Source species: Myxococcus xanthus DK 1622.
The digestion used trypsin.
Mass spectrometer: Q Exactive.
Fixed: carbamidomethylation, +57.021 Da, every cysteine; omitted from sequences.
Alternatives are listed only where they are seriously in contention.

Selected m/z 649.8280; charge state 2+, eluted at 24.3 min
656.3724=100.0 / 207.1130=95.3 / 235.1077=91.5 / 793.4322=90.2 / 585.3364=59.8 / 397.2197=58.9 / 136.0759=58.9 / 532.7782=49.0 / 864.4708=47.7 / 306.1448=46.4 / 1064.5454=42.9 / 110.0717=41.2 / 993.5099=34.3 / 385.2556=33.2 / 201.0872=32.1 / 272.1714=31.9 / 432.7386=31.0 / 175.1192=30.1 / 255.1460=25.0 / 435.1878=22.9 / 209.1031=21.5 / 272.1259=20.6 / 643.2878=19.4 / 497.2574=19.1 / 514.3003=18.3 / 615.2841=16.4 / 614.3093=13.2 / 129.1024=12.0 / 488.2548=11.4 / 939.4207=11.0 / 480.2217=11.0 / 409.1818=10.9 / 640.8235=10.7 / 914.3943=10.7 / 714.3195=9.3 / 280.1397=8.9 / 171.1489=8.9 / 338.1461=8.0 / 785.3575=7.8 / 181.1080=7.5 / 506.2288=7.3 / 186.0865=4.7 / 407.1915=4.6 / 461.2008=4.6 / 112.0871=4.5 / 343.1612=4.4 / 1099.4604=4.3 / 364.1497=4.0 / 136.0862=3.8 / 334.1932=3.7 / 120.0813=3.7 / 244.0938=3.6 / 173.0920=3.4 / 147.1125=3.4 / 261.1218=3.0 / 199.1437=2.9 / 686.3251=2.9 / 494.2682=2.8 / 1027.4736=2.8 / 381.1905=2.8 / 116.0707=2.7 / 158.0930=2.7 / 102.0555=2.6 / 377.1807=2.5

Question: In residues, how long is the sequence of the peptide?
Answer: 12 residues.

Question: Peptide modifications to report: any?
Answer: Modifications to report: none.

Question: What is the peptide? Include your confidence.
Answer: AYAEAHAAELPR (0.99)

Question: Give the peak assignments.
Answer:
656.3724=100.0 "y(6)" / 207.1130=95.3 "a(2)" / 235.1077=91.5 "b(2)" / 793.4322=90.2 "y(7)" / 585.3364=59.8 "y(5)" / 397.2197=58.9 "y(7)^2" / 136.0759=58.9 "Imm-Y" / 532.7782=49.0 "y(10)^2" / 864.4708=47.7 "y(8)" / 306.1448=46.4 "b(3)" / 1064.5454=42.9 "y(10)" / 110.0717=41.2 "Imm-H" / 993.5099=34.3 "y(9)" / 385.2556=33.2 "y(3)" / 201.0872=32.1 "internal AE" / 272.1714=31.9 "y(2)" / 432.7386=31.0 "y(8)^2" / 175.1192=30.1 "y(1)" / 255.1460=25.0 "y(2)-17" / 435.1878=22.9 "b(4)" / 209.1031=21.5 "internal AH" / 272.1259=20.6 "internal AEA" / 643.2878=19.4 "b(6)" / 497.2574=19.1 "y(9)^2" / 514.3003=18.3 "y(4)" / 615.2841=16.4 "a(6)" / 614.3093=13.2 "y(11)^2" / 129.1024=12.0 "?" / 488.2548=11.4 "y(9)-18^2" / 939.4207=11.0 "?" / 480.2217=11.0 "?" / 409.1818=10.9 "internal AEAH" / 640.8235=10.7 "p-18^2" / 914.3943=10.7 "b(9)" / 714.3195=9.3 "b(7)" / 280.1397=8.9 "internal AHA" / 171.1489=8.9 "?" / 338.1461=8.0 "internal EAH" / 785.3575=7.8 "b(8)" / 181.1080=7.5 "internal AH-28" / 506.2288=7.3 "b(5)" / 186.0865=4.7 "?" / 407.1915=4.6 "a(4)" / 461.2008=4.6 "?" / 112.0871=4.5 "Imm-R-17" / 343.1612=4.4 "?" / 1099.4604=4.3 "?" / 364.1497=4.0 "internal YAE" / 136.0862=3.8 "?" / 334.1932=3.7 "?" / 120.0813=3.7 "?" / 244.0938=3.6 "?" / 173.0920=3.4 "internal AE-28" / 147.1125=3.4 "?" / 261.1218=3.0 "?" / 199.1437=2.9 "?" / 686.3251=2.9 "a(7)" / 494.2682=2.8 "?" / 1027.4736=2.8 "?" / 381.1905=2.8 "?" / 116.0707=2.7 "?" / 158.0930=2.7 "y(1)-17" / 102.0555=2.6 "Imm-E" / 377.1807=2.5 "?"